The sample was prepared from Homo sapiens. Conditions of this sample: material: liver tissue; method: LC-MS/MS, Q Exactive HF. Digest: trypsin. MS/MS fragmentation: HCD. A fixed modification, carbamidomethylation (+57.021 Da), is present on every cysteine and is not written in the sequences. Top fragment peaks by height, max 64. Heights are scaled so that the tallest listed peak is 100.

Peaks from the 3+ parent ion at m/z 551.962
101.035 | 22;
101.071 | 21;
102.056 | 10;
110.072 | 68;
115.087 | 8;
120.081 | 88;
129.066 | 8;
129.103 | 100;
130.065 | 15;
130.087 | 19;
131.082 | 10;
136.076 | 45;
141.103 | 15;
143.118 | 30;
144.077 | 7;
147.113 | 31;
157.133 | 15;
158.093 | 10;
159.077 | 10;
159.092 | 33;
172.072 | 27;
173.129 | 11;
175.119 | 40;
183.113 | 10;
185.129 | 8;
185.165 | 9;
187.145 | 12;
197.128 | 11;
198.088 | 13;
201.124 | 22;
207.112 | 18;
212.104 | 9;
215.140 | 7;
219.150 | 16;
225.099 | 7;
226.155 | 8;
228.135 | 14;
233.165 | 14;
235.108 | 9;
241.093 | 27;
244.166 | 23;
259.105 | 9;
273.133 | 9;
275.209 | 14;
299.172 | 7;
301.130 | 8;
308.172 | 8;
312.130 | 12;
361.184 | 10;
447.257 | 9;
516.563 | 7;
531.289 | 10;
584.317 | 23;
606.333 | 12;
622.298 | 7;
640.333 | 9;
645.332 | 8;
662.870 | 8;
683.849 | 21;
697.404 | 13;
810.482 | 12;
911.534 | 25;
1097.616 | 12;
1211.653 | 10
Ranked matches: {"(+43.01)-GASAINWTLIHGDKK": "99%"}
Molecular formula: C73H116N22O22
Monoisotopic mass: 1652.8635 Da
Share of listed intensity explained: 44%
Cleavages seen: 13 of 14
Protein: Cytosolic 10-formyltetrahydrofolate dehydrogenase (ALDH1L1, O75891)
Protein positions: 115-129
Species: Homo sapiens
Ions assigned:
101.035 | 22 [b1];
101.071 | 21 [?];
102.056 | 10 [?];
110.072 | 68 [immonium H];
115.087 | 8 [?];
120.081 | 88 [?];
129.066 | 8 [?];
129.103 | 100 [y1-H2O];
130.065 | 15 [?];
130.087 | 19 [y1-NH3];
131.082 | 10 [?];
136.076 | 45 [?];
141.103 | 15 [?];
143.118 | 30 [?];
144.077 | 7 [a2];
147.113 | 31 [y1];
157.133 | 15 [?];
158.093 | 10 [?];
159.077 | 10 [?];
159.092 | 33 [immonium W];
172.072 | 27 [b2];
173.129 | 11 [?];
175.119 | 40 [?];
183.113 | 10 [?];
185.129 | 8 [?];
185.165 | 9 [?];
187.145 | 12 [?];
197.128 | 11 [?];
198.088 | 13 [?];
201.124 | 22 [?];
207.112 | 18 [?];
212.104 | 9 [?];
215.140 | 7 [?];
219.150 | 16 [?];
225.099 | 7 [?];
226.155 | 8 [?];
228.135 | 14 [?];
233.165 | 14 [?];
235.108 | 9 [?];
241.093 | 27 [b3-H2O];
244.166 | 23 [?];
259.105 | 9 [b3];
273.133 | 9 [?];
275.209 | 14 [y2];
299.172 | 7 [int(AIN)];
301.130 | 8 [?];
308.172 | 8 [int(IHG)];
312.130 | 12 [b4-H2O];
361.184 | 10 [?];
447.257 | 9 [y4];
516.563 | 7 [?];
531.289 | 10 [?];
584.317 | 23 [y5];
606.333 | 12 [y10²⁺];
622.298 | 7 [?];
640.333 | 9 [?];
645.332 | 8 [?];
662.870 | 8 [y11²⁺];
683.849 | 21 [?];
697.404 | 13 [y6];
810.482 | 12 [y7];
911.534 | 25 [y8];
1097.616 | 12 [y9];
1211.653 | 10 [y10]